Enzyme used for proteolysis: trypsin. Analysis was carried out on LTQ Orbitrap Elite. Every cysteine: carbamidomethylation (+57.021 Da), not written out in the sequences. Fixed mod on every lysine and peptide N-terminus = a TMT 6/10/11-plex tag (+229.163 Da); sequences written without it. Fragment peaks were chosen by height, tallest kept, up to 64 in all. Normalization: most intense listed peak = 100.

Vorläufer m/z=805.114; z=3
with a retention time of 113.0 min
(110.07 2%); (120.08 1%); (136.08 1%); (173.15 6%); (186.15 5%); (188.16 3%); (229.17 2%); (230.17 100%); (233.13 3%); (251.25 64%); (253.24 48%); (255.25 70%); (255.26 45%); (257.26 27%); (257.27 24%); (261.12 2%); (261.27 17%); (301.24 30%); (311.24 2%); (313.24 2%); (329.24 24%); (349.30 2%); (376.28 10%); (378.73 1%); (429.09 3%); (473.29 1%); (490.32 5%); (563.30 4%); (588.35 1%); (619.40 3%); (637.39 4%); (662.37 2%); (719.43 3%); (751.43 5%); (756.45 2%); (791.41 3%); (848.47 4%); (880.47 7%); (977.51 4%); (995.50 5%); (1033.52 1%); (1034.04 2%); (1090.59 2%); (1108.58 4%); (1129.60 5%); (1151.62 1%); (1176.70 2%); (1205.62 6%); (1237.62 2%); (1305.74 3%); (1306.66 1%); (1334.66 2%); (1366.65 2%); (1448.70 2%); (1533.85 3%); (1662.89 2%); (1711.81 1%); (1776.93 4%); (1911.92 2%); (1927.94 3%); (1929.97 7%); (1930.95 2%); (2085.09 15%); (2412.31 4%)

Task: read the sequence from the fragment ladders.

Precursor: m/z 805.114; charge: 3+; neutral mass: 2412.320 Da.

y ions: C-terminus first, starting mass water plus a proton (19.018):
y1 376.28: +357.26 = K(+229.16)
y2 490.32: +114.04 = N
y3 637.39: +147.07 = F
y4 751.43: +114.04 = N
y5 880.47: +129.04 = E
y6 995.50: +115.03 = D
y7 1108.58: +113.08 = L/I
y8 1237.62: +129.04 = E
y9 1366.65: +129.03 = E
y(n) 2085.09: +718.44 = unidentified residues
Final y -> MH+: 328.24 = V with the terminal +229.16

b ions, from the N-terminus, starting at a proton (1.007):
b1 329.24: +328.23 = V with the terminal +229.16
b(n) 1176.70: +847.46 = unidentified residues
b(n) 1305.74: +129.04 = E
b(n) 1533.85: +228.11 = possibly D + L/I, or E + V, or M + P
b(n) 1662.89: +129.04 = E
b(n) 1776.93: +114.04 = N
Step from the last b ion to MH+ less water: 618.39 = unidentified residues

Partial sequence: V{718.44}EELDENFNK. Leu and Ile weigh the same, so both are written L.

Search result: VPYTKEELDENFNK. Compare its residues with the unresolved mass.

PYTK(tmt) weighs 718.422, for the gap of 718.44.
Calculated mass 2412.315 Da; observed 2412.320 Da.

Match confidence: confident
Fragment assignments: F immonium = 120.08, Y immonium = 136.08, cleaved tag = 230.17, a1 = 301.24, b1 = 329.24, y1 = 376.28, y2-17 = 473.29, y2 = 490.32, internal TKE = 588.35, y3 = 637.39, internal PYTK = 719.43, y4 = 751.43, internal PYTKE = 848.47, y5 = 880.47, internal PYTKEE = 977.51, y6 = 995.50, y13-18(2+) = 1034.04, y7-18 = 1090.59, y7 = 1108.58, b6 = 1176.70, y8 = 1237.62, b7 = 1305.74, y9 = 1366.65, b9 = 1533.85, b10 = 1662.89, b11 = 1776.93, y13 = 2085.09